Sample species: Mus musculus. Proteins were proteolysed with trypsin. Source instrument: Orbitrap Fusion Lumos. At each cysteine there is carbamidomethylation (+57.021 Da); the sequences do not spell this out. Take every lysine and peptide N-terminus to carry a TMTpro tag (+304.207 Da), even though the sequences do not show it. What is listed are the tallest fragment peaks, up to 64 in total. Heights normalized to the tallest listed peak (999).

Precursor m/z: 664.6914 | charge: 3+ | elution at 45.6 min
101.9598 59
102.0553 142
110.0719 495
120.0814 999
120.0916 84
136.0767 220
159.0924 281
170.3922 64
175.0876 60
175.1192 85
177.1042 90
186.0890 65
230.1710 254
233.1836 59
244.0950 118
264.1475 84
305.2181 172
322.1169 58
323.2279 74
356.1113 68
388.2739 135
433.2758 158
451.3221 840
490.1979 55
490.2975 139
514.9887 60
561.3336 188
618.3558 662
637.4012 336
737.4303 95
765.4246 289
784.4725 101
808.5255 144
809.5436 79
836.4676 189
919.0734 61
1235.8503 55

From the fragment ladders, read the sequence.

For precursor m/z 664.6914 and charge 3+: neutral mass 1991.052 Da.

The y ions, taken from the C-terminus, build up from water plus a proton (19.018):
y1 451.3221: +432.3043 = K(+304.21)
y2 637.4012: +186.0791 = W
y3 784.4725: +147.0713 = F
From the final y ion to the whole peptide (MH+): 1207.59 = an open gap

b series, N-terminal residue first, counted from a proton (1.007):
b1 433.2758: +432.2685 = Q with the terminal +304.21
b2 490.2975: +57.0217 = G
b3 561.3336: +71.0361 = A
b4 618.3558: +57.0222 = G
b5 765.4246: +147.0688 = F
b6 836.4676: +71.0430 = A

b 836.4676 plus y 784.4725 differs from the neutral mass plus two protons by 372.13 = an open gap

That gives QGAGFA[372.13 Da]FWK; these steps do not settle the rest.

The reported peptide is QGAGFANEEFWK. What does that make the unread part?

- NEE: calculated 372.128, observed 372.13
The whole peptide comes to 1991.040 Da, against 1991.052 measured.

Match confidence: 0.99
Fragment assignments:
ion	m/z
y1	451.3221
y2	637.4012
y3	784.4725
b1	433.2758
b2	490.2975
b3	561.3336
b4	618.3558
b5	765.4246
b6	836.4676
a5	737.4303
internal AN	186.0890
internal NE	244.0950
immonium E	102.0553
immonium F	120.0814
immonium W	159.0924
whole tag	305.2181